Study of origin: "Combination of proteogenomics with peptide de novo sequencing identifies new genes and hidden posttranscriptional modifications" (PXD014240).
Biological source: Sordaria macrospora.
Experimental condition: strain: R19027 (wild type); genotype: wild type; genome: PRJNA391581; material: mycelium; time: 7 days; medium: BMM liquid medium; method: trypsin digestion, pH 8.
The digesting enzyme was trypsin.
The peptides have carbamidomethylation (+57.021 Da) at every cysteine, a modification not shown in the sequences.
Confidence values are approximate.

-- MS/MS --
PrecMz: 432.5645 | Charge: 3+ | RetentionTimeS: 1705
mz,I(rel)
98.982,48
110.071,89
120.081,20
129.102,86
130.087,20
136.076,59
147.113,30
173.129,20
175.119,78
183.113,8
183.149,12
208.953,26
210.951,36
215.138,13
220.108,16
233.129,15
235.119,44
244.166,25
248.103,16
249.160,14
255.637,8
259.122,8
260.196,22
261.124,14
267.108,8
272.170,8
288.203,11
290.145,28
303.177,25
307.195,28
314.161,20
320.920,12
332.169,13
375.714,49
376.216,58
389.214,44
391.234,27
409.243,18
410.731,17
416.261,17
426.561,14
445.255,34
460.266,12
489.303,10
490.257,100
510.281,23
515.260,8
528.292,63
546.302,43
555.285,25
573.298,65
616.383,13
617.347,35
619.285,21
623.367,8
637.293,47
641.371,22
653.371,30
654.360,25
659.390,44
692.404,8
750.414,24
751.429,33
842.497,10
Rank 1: HPPLTLM(ox)TVDR, 99%
Formula: C56H94N16O17S; Precursor mass error: +1.0 ppm; Matched intensity: 43%; Backbone bonds with an ion: 9 of 10; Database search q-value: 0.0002; From protein: Cysteine proteinase 1, mitochondrial (SMACR_01602, A0A8S9A574)
Ion assignments:
110.07  Imm-H
175.12  y1
235.12  b2
290.15  y2
314.16  b3-H2O
332.17  b3
389.21  y3
409.24  internal PPLT
426.56  parent-H2O+++
445.26  b4
490.26  y4
528.29  b5-H2O
546.30  b5
573.30  y5-CH4SO
619.29  y5-H2O
637.29  y5
641.37  b6-H2O
659.39  b6